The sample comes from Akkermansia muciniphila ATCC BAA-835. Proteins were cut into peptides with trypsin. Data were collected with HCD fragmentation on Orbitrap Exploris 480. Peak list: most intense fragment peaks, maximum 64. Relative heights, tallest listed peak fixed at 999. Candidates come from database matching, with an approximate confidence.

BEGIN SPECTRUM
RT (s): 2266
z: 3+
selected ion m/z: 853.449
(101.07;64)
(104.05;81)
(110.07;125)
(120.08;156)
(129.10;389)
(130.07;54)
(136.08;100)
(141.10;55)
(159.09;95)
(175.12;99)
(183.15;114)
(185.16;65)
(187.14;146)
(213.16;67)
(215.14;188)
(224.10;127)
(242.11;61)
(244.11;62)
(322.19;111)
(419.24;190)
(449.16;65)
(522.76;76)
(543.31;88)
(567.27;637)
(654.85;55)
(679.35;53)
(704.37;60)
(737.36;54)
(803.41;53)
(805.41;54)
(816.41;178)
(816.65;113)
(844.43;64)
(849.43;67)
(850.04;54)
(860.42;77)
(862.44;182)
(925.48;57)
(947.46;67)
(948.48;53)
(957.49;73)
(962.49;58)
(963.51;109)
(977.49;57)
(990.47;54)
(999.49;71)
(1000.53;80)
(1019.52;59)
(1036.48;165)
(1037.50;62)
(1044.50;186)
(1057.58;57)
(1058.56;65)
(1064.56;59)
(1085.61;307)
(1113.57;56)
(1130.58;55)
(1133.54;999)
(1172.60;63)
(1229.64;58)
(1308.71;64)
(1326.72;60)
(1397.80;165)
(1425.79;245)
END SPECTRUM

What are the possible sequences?
TLLQMLRQTPGSVPC(pam)GTAVDFPR (90%)

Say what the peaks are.
Q immonium = 101.07; M immonium = 104.05; F immonium = 120.08; y1 = 175.12; a2 = 187.14; b2 = 215.14; internal PGS-H2O = 224.10; internal PGS = 242.11; y3 = 419.24; b9++ = 543.31; y10++ = 567.27; b12-H2O++ = 654.85; y6 = 704.37; y14++ = 737.36; y7 = 805.41; y8-H2O = 844.43; y8 = 862.44; b18++ = 963.51; y9 = 1036.48; b9 = 1085.61; y10 = 1133.54; y21++ = 1172.60; b12-H2O = 1308.71; b12 = 1326.72; a13 = 1397.80; b13 = 1425.79

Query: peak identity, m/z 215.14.
m/z 215.14 represents b2, namely the first 2 residues (TL), charge 1+.